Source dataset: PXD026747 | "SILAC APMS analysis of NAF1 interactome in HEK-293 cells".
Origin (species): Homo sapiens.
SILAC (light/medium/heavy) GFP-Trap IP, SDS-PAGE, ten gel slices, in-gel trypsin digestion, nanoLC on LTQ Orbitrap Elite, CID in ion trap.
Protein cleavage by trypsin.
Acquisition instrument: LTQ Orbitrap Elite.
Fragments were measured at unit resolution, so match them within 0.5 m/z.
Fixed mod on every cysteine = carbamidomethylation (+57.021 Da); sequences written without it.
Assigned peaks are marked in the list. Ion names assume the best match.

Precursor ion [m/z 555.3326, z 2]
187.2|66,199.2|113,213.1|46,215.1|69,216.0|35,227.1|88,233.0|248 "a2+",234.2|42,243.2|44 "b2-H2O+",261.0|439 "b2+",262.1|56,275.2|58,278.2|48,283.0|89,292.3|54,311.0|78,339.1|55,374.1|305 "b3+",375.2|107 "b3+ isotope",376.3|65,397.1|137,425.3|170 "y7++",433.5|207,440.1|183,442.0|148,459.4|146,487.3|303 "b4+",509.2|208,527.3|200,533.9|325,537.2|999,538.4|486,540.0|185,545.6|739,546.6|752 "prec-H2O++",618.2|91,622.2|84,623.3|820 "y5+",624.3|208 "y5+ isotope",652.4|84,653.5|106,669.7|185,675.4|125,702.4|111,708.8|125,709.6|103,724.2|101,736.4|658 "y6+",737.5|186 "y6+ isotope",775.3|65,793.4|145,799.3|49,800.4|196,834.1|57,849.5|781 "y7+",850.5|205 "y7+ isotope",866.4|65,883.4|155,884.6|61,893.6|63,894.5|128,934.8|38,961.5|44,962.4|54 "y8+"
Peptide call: FLILPDM[Oxidation]LK[Label:2H(4)] (0.98)
Modifications: oxidation on M7 and a SILAC label on K9 | Formula: C53H84[2H]4N10O13S | Theoretical neutral mass: 1108.6504 Da | Mass error: +0.2 ppm | Explained intensity: 43% | Bonds covered: 4 of 8 | From protein: Small nuclear ribonucleoprotein Sm D3 (SNRPD3, P62318) | Taxon: Homo sapiens | Precursor neutral mass: 1108.651 Da | Residues the ladder does not order: P5-K9